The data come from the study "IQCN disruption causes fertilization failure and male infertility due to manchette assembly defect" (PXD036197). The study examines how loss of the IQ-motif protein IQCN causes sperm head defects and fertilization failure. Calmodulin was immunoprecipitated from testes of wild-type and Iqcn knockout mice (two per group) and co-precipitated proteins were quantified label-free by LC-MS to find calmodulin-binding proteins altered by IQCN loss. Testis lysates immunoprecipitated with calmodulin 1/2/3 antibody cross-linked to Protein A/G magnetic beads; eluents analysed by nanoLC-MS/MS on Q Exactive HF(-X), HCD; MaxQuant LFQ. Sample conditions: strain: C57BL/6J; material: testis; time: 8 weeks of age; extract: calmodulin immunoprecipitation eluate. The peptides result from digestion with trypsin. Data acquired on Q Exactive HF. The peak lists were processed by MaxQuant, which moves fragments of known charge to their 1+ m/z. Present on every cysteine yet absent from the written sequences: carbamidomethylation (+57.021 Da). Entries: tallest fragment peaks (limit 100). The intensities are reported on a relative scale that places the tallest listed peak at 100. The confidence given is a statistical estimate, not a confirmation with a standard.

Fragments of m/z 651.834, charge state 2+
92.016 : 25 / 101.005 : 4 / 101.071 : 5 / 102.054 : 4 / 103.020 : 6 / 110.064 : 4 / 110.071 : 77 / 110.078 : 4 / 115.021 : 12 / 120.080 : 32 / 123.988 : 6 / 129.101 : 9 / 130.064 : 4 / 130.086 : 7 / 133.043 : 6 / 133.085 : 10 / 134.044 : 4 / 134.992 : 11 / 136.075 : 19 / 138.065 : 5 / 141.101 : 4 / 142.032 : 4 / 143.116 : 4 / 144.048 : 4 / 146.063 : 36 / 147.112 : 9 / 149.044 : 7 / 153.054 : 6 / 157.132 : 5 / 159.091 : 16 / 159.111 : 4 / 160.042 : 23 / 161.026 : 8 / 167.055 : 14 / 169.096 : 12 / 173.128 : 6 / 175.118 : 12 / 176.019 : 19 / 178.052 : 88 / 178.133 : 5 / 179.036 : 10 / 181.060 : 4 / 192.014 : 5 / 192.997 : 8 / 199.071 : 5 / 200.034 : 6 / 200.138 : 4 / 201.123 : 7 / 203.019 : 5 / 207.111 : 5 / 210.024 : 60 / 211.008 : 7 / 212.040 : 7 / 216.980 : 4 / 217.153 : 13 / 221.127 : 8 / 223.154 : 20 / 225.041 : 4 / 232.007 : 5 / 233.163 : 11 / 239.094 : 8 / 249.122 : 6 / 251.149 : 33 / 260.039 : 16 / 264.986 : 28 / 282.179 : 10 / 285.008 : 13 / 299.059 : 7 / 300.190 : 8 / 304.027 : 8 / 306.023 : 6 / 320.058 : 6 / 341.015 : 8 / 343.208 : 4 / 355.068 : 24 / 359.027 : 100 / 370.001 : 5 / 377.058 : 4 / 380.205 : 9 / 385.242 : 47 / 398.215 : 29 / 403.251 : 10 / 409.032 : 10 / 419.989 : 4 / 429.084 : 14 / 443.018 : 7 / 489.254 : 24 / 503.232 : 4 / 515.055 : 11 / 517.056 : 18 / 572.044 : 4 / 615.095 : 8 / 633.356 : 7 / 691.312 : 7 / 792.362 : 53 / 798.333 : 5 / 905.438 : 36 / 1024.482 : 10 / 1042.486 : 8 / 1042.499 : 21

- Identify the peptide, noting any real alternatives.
  FLHLTSDQWR
Assignment confidence: secure
Other candidates: none

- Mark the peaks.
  [(110.071, "immonium H"), (792.362, "y6+"), (905.438, "y7+"), (120.080, "immonium F"), (398.215, "b3+"), (489.254, "y3+"), (1042.499, "y8+"), (159.091, "immonium W"), (175.118, "y1+"), (233.163, "a2+"), (1024.482, "y8-H2O+"), (380.205, "b3-H2O+"), (691.312, "y5+"), (101.071, "immonium Q")]

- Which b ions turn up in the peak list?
  b3.